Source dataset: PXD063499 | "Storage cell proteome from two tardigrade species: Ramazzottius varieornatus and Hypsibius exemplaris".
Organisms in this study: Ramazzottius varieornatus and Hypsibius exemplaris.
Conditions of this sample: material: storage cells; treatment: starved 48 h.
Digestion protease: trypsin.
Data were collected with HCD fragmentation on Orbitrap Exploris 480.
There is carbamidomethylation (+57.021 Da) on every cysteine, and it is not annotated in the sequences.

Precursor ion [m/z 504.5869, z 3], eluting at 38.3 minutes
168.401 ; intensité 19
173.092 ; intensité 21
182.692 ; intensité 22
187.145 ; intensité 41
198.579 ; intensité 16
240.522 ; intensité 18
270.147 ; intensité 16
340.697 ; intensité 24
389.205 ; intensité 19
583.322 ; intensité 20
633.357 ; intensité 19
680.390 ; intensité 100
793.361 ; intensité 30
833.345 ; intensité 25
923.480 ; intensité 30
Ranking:
* SSLTAENEPGIHTR (prob. 0.90)
Calculated mass: 1510.7376 Da
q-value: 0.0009
Protein: long-chain-fatty-acid--CoA ligase (BV898_04608, A0A1W0X1M9)
Measured neutral mass: 1510.739 Da
Assignments:
168.401 ; intensité 19 <unknown>
173.092 ; intensité 21 <internal TA>
182.692 ; intensité 22 <unknown>
187.145 ; intensité 41 <unknown>
198.579 ; intensité 16 <unknown>
240.522 ; intensité 18 <unknown>
270.147 ; intensité 16 <b3-H2O>
340.697 ; intensité 24 <y6^2>
389.205 ; intensité 19 <b4>
583.322 ; intensité 20 <y5>
633.357 ; intensité 19 <unknown>
680.390 ; intensité 100 <y6>
793.361 ; intensité 30 <unknown>
833.345 ; intensité 25 <unknown>
923.480 ; intensité 30 <y8>